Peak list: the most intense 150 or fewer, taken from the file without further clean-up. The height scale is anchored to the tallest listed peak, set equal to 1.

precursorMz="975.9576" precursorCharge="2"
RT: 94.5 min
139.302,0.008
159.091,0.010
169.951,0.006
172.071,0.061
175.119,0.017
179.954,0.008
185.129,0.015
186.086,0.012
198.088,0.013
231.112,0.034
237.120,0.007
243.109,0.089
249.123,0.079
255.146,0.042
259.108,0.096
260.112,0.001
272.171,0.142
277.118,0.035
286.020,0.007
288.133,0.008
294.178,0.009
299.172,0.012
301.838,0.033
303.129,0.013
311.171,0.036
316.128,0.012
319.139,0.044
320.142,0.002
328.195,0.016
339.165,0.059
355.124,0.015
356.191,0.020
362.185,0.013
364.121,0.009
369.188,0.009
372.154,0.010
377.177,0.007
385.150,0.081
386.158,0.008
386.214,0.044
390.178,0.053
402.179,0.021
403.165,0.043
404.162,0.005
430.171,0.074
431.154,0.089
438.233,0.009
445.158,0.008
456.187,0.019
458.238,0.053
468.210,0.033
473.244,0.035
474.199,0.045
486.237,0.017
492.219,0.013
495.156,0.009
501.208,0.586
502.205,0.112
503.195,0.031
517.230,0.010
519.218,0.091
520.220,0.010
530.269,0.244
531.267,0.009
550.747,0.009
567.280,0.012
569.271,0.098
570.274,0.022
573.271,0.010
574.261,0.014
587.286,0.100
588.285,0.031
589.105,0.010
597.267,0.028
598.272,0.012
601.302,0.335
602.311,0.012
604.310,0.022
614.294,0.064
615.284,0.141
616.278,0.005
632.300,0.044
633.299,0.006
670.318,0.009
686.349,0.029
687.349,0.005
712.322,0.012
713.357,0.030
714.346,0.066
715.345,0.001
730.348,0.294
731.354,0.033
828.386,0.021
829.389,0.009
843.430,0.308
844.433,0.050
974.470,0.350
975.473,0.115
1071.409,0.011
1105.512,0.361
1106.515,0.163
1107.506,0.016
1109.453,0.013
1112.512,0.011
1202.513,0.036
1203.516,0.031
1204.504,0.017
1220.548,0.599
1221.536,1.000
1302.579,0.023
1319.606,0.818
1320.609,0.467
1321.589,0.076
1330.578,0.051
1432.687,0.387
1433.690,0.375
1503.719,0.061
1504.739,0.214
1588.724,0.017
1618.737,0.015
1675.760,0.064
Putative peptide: EFGNALVDMMLEAGSNPR
Confidence in the match: 0.99
Modified residues: none
Elemental formula: C82H131N23O28S2
Theoretical neutral mass: 1949.8975 Da
Mass error: +1.6 ppm
Backbone bonds with an ion: 14 of 17
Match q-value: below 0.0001
Protein match: Ankyrin repeat protein (SMACR_01268, A0A8S8ZSJ3)
Protein's organism: Sordaria macrospora
Precursor neutral mass: 1949.901 Da
Peak annotations: 175.12 y(1) | 272.17 y(2) | 386.21 y(3) | 473.24 y(4) | 530.27 y(5) | 601.30 y(6) | 730.35 y(7) | 843.43 y(8) | 1105.51 y(10) | 1220.55 y(11) | 1319.61 y(12) | 1432.69 y(13) | 1503.72 y(14) | 277.12 b(2) | 519.22 b(5) | 632.30 b(6) | 255.15 y(2)-NH3 | 369.19 y(3)-NH3 | 1302.58 y(12)-NH3 | 259.11 b(2)-H2O | 316.13 b(3)-H2O | 430.17 b(4)-H2O | 431.15 b(4)-NH3 | 501.21 b(5)-H2O | 614.29 b(6)-H2O | 713.36 b(7)-H2O | 714.35 b(7)-NH3 | 828.39 b(8)-H2O | 249.12 a(2) | 604.31 a(6) | 172.07 GN internal | 185.13 AL internal | 186.09 NA internal | 243.11 GNA internal | 299.17 NAL internal | 319.14 FGN internal | 356.19 GNAL internal | 390.18 FGNA internal | 260.11 b(2)-H2O+i | 320.14 FGN internal+i | 520.22 b(5)+i | 602.31 y(6)+i | 633.30 b(6)+i | 715.35 b(7)-NH3+i | 731.35 y(7)+i | 829.39 b(8)-H2O+i | 844.43 y(8)+i | 1106.52 y(10)+i | 1320.61 y(12)+i | 1433.69 y(13)+i

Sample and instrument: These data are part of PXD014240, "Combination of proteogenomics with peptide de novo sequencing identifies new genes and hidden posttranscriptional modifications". The sample comes from Sordaria macrospora. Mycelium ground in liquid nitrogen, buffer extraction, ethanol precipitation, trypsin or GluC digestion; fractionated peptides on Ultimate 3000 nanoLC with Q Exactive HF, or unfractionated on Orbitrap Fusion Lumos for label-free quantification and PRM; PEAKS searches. Sample conditions: strain: R19027 (wild type); genotype: wild type; genome: PRJNA391581; material: mycelium; time: 7 days; medium: BMM liquid medium; method: trypsin digestion, pH 8. The digest was prepared with trypsin.